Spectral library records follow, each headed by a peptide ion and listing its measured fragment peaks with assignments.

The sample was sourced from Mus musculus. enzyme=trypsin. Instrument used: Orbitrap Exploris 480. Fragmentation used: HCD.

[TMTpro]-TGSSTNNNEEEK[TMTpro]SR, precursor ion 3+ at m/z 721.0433
152.058 6
156.067 5
157.110 6 y1-H2O
158.094 7 y1-NH3
173.151 6
175.121 35 y1
179.094 6
204.088 5
207.089 5
226.610 7
230.172 24
232.179 8
248.196 5
262.154 6 y2
305.217 18 intact tag
347.734 6 y3²⁺
406.266 22 b1
412.255 10 y4²⁺
451.758 8
455.717 6
463.290 6 b2
476.779 5 y5²⁺
477.280 6 y5²⁺ iso1
483.222 5
550.324 6 b3
585.381 6
609.272 5
614.831 5
631.307 5
637.353 15 b4
640.343 15
657.344 21
677.435 5 y3-NH3
681.836 5
685.419 16
685.870 8
689.348 18
694.460 8 y3
699.864 8
706.374 5
707.863 6
715.371 7 precursor-NH3³⁺
715.705 30
738.401 5 b5
806.476 6 y4-NH3
823.505 5 y4
852.449 8 b6
872.421 6
878.431 9 y13²⁺
878.935 11 y13²⁺ iso1
929.459 12
952.545 6 y5
957.975 5
965.475 6
966.489 8 b7
967.494 9 b7 iso1
977.467 5
983.478 10
985.495 5 b13-NH3²⁺
986.488 6
991.990 12
992.487 17
994.990 31
1000.500 21
1000.996 51
1003.503 73
1004.003 100
1004.070 6
1016.492 6
1081.594 7 y6
1158.567 7
1195.635 7 y7
1282.604 5
1285.576 6
1286.594 6
1287.591 7
1288.610 8
1423.717 7 y9
1436.937 6
1543.707 6
1601.743 6
1697.762 6
1703.788 5
1751.787 6
1756.860 10
1769.800 5
1775.831 8
1823.822 7
1829.847 7
1831.847 8
1833.850 5
1834.864 8
1836.852 9
1838.851 16
1839.847 22
1845.859 8
1846.869 11
1870.832 5
1876.865 7
1879.868 6
Confidence: firm

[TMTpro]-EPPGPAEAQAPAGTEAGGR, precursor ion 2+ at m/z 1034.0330
155.083 2 int PG
158.094 3 y1-NH3
169.098 1 int PA
173.151 2
175.120 6 y1
195.114 2 int PP
230.172 3
233.182 3
252.136 3 int PPG
272.138 2 y3-NH3
289.165 3 y3
294.408 1
295.179 1
298.142 3 int PAE
304.234 2
304.967 1
305.217 7 intact tag
309.158 2
323.174 3 int PGPA
327.169 2 int PAGT
360.202 12 y4
392.232 3
406.212 2
406.265 19 a1
420.226 2 int PPGPA
426.202 2
433.258 2
434.209 2
434.261 89 b1
452.218 3 int PGPAE
489.246 3 y5
497.241 3 int PAEAQ
521.275 1
527.251 2 int PAGTEA
531.314 9 b2
549.272 6 int PPGPAE
552.788 1
592.314 3
620.309 5
625.301 2
637.335 2
647.315 7 y7
651.315 3
658.321 2
685.390 6 b4
691.843 2 y15²⁺
718.356 2 y8
722.354 4
742.423 3
748.368 8
755.374 2
768.880 16 y17²⁺
773.873 3
778.496 10
791.410 6
796.397 2
797.398 2 y9-H2O
798.382 4 y9-NH3
808.402 2 y18-H2O²⁺
808.898 3 y18-NH3²⁺
815.407 40 y9
817.407 100 y18²⁺
819.406 12
853.484 1 b6
869.419 2 y10-NH3
886.445 23 y10
982.529 3 b7
987.497 2
992.535 1
997.481 3 y11-NH3
1014.506 10 y11
1016.537 7
1017.524 8
1025.532 2
1053.561 2 b8
1085.543 24 y12
1214.585 6 y13
1252.655 3 b10
1274.612 5
1285.624 3 y14
1382.678 15 y15
1439.699 25 y16
1439.804 2
1459.694 2
1477.700 2
1519.733 2 y17-NH3
1536.753 22 y17
1573.779 2
1615.796 8 y18-H2O
1616.793 10 y18-NH3
1633.807 84 y18
1762.857 2
1837.900 2
1888.902 4
1892.915 2
1894.922 2
1904.919 7
1905.922 9
1906.922 17
1910.940 15
Confidence: firm

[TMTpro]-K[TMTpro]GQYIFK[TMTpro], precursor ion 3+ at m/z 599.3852
120.082 28 imm F
136.077 51 imm Y
154.888 10
158.094 15
164.906 8
175.120 53
175.158 11
193.720 10
215.141 14
226.157 34
226.989 9
230.172 97
232.179 17
233.182 22
243.137 25
248.196 10
271.841 11
285.691 10
289.164 27
305.216 74 intact tag
322.244 16
331.566 9
339.242 31
344.599 9
356.760 9
362.238 10
369.265 12 b1²⁺
372.172 11
376.255 12
383.856 9
388.291 35
390.309 9
397.777 10 b2²⁺
404.193 17
424.292 30
447.808 22
451.324 89 y1
452.287 85
461.806 28 b3²⁺
464.477 10
468.285 17
471.427 9
485.122 10
529.343 26
535.366 12
539.811 15
543.338 60 b4²⁺
547.353 13
550.201 13
566.825 13
571.361 35
582.405 18
585.884 22
644.405 12
676.313 11
680.440 11
711.479 32 y3
718.254 9
739.870 13
746.468 12
811.504 9
817.513 19
818.506 63
820.010 45
820.511 58
821.014 100
874.546 31 y4
902.554 11
905.510 12
929.549 13
930.549 14
1016.641 20
1038.621 12
1041.626 14
1043.638 16
1044.633 19
1059.627 31 y6
1085.672 10 b4
1190.702 13
1307.120 10
1336.815 16
1377.564 12
1411.859 14
1471.882 17
1473.877 35
1476.870 31
1479.887 14
1481.889 39
1483.900 63
1485.904 89
1487.903 59
1505.413 12
1754.850 10
1851.615 10
1855.760 11
Confidence: firm

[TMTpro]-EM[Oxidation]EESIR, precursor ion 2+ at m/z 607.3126
120.082 2
136.077 3
158.094 6 y1-NH3
173.130 4
175.120 31 y1
201.125 2
230.172 5
233.183 2
246.158 2
248.196 2
271.179 3 y2-NH3
280.172 2
288.206 3 y2
305.216 4 intact tag
323.675 1
348.260 3
358.211 3 y3-NH3
375.238 12 y3
406.266 7 a1
422.708 3
429.249 2
434.261 8 b1
451.324 3
486.271 2 y4-H2O
496.283 4
504.282 10 y4
507.787 2
508.288 5
521.783 4
522.285 16
525.790 3
532.294 32
546.310 2
557.822 8
558.293 2
559.373 3
561.800 2
566.308 2
571.327 2
571.820 4
573.338 2
575.312 100 precursor-CH4SO²⁺
575.844 2
581.298 3 b2
590.270 2
592.331 1
593.341 6
599.800 3
615.315 3 y5-H2O
630.326 2
633.327 4 y5
646.343 5 b3-CH4SO
659.306 1
710.341 2 b3
716.364 10 y6-CH4SO
747.392 2
775.387 7 b4-CH4SO
780.362 2 y6
834.420 3
839.385 3 b4
844.410 3
862.419 7 b5-CH4SO
881.426 1
883.422 1
884.425 1
888.443 1
902.438 3
906.450 2
908.461 3
920.450 5
926.419 2 b5
953.503 2
955.506 2
971.457 2
972.456 3
974.467 3
975.469 3
976.472 3
977.472 7
987.482 5
988.481 19
989.480 25
992.489 23
993.493 37
994.497 47
1017.477 2
1018.481 2
1020.487 2
1021.485 4 b6-H2O
1023.539 3
1024.490 1
1025.538 4
1031.553 2
1043.561 2
1052.477 2
1052.539 2
1053.477 2
1056.486 2
1057.493 4
1058.494 6
Confidence: firm

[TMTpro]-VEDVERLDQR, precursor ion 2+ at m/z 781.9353
158.094 3 y1-NH3
159.078 3
169.062 3
175.120 19 y1
185.094 5
187.073 13
230.172 7
254.116 10
268.143 4
269.127 4
272.126 4
285.170 4 y2-H2O
286.153 9 y2-NH3
300.103 5
303.180 100 y2
305.216 6 intact tag
318.114 14
325.153 15
336.133 3
343.164 10
376.291 5 a1
403.204 4
404.286 7 b1
414.202 5
416.265 3
432.752 4
451.324 7
458.258 5 y7²⁺
510.757 3
531.293 5 y4
533.330 8 b2
553.325 24
567.299 4
580.368 8
613.336 10
630.846 11 b8²⁺
648.358 17 b3
668.352 7
687.395 5 y5
694.875 4 b9²⁺
703.882 21
727.438 11
728.363 3
747.426 3 b4
751.917 18
759.405 5
760.923 5
761.423 7
764.418 3
764.914 4
772.928 12 precursor-H2O²⁺
773.422 34 precursor-NH3²⁺
805.413 8
855.474 4
864.497 4
876.471 6 b5
898.482 4 y7-NH3
915.508 11 y7
919.457 12
976.477 3
1003.480 6
1013.513 4 y8-NH3
1020.506 19
1030.537 3 y8
1032.574 4 b6
1062.566 6
1098.552 3
1103.562 4
1105.568 4
1116.569 3
1133.591 19
1142.556 3 y9-NH3
1162.687 3
1188.702 9
1243.660 5 b8-NH3
1245.621 4
1249.628 4
1250.635 5
1251.638 7
1260.687 64 b8
1330.687 3
1342.689 4
1345.698 5
1346.704 6
1347.705 9
1364.714 4
1366.718 3
1372.688 4
1383.708 3
1384.703 6
1385.700 6
1387.714 4
1388.712 9
1389.719 12
1400.728 3
1401.730 5
1402.732 5
1405.734 6
1406.739 10
1407.740 11
Confidence: firm

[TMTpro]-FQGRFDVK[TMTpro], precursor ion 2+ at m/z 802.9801
158.094 2
173.151 3
175.120 8
178.168 2
230.172 18
232.179 3
233.182 4
248.195 3
272.174 8
305.216 9 intact tag
388.290 6
406.269 2
408.166 2
424.292 3 a1
431.797 2
451.324 9 y1
452.286 7 b1
453.169 2
496.319 8
508.346 3
528.287 6 b6²⁺
541.313 3
548.376 2
550.392 13 y2
580.346 5 b2
607.416 3
645.359 2
665.421 3 y3
674.899 3
678.337 5
695.364 12
721.372 2
725.423 5
745.376 2
751.449 4
753.898 13
762.899 3
772.966 3
776.446 5 b4-NH3
781.971 3
785.421 6
787.428 2
793.471 4 b4
794.468 22 precursor-NH3²⁺
800.415 3
812.489 3 y4
831.493 3
856.459 3
883.509 3
900.450 2
911.503 3
912.546 4 a5
923.511 2 b5-NH3
940.541 2 b5
952.482 4
957.566 4
983.583 4
1038.542 12 b6-NH3
1055.568 48 b6
1137.610 3 b7-NH3
1154.635 5 b7
1172.650 15
1187.646 2
1200.602 5
1283.722 2
1300.743 5
1345.648 5
1346.645 7
1357.763 2
1358.762 3
1371.785 2
1372.785 4
1373.673 2
1375.789 13
1382.780 2
1414.794 4
1425.801 5
1426.700 2
1426.796 11
1427.694 4
1430.809 8
1431.807 15
1432.809 21
1442.826 24
1443.721 11
1443.824 37
1444.718 19
1444.818 47
1445.717 25
1447.826 46
1448.830 81
1449.734 5
1449.834 100
1470.811 2
1472.811 2
1473.815 3
1475.820 3
1476.827 5
1477.825 6
1478.833 6
Confidence: firm